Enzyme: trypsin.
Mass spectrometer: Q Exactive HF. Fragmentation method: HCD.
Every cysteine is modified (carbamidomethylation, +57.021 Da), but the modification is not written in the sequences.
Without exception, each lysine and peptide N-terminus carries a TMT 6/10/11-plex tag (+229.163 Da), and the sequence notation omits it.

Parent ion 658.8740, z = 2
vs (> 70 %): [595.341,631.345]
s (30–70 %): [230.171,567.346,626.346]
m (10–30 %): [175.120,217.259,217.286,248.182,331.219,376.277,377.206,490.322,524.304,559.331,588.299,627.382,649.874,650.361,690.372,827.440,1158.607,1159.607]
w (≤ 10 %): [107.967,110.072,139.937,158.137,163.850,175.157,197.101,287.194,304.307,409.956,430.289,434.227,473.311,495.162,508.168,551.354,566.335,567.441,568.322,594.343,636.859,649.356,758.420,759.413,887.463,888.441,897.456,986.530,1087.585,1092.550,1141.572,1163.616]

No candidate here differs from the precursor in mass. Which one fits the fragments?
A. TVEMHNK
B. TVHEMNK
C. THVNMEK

A
Matched b and y ions: 10 for A, 8 for B and 4 for C.

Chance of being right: 0.99
Annotated peaks:
imm(H): 110.072
cleaved tag: 230.171
b1: 331.219
y1: 376.277
b2: 430.289
y2: 490.322
b3: 559.331
y3: 627.382
p-H2O²⁺: 649.874
p-NH3²⁺: 650.361
b4: 690.372
y4: 758.420
y5: 887.463
y6: 986.530